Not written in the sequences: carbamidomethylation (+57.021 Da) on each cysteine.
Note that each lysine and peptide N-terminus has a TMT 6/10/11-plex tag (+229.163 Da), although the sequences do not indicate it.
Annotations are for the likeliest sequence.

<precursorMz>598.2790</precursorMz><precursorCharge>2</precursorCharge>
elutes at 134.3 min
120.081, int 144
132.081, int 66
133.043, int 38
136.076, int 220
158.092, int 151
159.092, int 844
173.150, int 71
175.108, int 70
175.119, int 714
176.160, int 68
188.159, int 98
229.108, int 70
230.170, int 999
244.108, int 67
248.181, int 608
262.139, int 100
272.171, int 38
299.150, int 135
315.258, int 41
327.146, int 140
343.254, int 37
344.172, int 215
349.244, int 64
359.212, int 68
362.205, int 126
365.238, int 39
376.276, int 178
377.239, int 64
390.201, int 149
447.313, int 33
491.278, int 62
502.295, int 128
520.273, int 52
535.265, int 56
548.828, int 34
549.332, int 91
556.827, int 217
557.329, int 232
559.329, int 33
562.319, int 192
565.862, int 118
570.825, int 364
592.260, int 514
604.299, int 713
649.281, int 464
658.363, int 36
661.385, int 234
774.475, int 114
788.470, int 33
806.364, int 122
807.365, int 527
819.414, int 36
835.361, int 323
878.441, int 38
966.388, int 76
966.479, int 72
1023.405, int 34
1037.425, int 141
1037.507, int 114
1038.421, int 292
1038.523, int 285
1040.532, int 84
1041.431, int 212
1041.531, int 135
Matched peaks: 175.119 -> y(1) | 604.299 -> y(4) | 806.364 -> y(6) | 390.201 -> b(1) | 592.260 -> b(3) | 649.281 -> b(4) | 835.361 -> b(5) | 158.092 -> y(1)-NH3 | 344.172 -> y(2)-NH3 | 362.205 -> a(1) | 807.365 -> a(5) | 133.043 -> immonium C(cam) | 159.092 -> immonium W | 230.170 -> cleaved tag
Likeliest peptide: CSDGWWR
Posterior probability: 95%
Molecular formula: C50[13C]4H75N14[15N]O14S | Calculated monoisotopic mass: 1194.5443 Da | Precursor error: -0.7 ppm | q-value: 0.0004 | Measured neutral mass: 1194.543 Da

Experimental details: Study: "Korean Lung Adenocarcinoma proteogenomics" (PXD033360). Sample origin: Homo sapiens. Proteolysis: trypsin. For these measurements the instrument was Q Exactive and fragmentation was done by HCD.